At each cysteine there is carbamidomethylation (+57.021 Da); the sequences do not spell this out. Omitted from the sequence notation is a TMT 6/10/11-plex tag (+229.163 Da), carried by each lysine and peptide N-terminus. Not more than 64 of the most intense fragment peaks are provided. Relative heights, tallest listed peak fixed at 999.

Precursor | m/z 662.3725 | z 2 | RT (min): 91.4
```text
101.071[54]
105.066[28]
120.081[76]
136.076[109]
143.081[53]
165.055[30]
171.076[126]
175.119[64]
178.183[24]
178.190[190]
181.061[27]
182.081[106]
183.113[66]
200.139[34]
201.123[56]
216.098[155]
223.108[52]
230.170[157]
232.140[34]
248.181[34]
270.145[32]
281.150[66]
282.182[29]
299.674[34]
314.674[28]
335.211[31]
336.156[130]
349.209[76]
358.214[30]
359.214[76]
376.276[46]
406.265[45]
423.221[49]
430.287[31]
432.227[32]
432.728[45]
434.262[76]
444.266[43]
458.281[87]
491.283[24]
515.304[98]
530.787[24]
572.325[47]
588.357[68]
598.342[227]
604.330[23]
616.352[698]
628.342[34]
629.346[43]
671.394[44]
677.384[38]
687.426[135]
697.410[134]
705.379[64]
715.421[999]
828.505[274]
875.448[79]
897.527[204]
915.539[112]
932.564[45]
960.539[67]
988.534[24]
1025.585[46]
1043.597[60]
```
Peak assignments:
101.071 → Imm-Q
136.076 → Imm-Y
182.081 → y1+
183.113 → TV-H2O internal
201.123 → TV internal
216.098 → SQ internal
230.170 → whole tag
281.150 → y2+
359.214 → b1+
430.287 → a2+
458.281 → b2+
515.304 → b3+
588.357 → a4+
598.342 → b4-H2O+
616.352 → b4+
687.426 → a5+
697.410 → b5-H2O+
715.421 → b5+
828.505 → b6+
897.527 → b7-H2O+
915.539 → b7+
1025.585 → b8-H2O+
1043.597 → b8+
Possible identities:
1. EVGTVLSQVY: secure
PTMs: only the fixed ones; Calculated mass: 1322.7285 Da; Precursor error: +1.5 ppm; Intensity explained: 66%; Bonds covered: 9 of 9; Protein's organism: Homo sapiens; Peptide ends: one end was not made by the enzyme; Residues the ladder does not order: none

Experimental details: organism=Homo sapiens. Micro-dissected arteriolar rings lysed in urea/thiourea/CHAPS buffer, FASP tryptic digestion, TMT 10-plex labelling, pooled, high-pH reverse-phase offline fractionation, low-pH nano-LC-MS/MS with data-dependent top-15 HCD on Orbitrap. The digesting enzyme was trypsin. Setup: Q Exactive, HCD.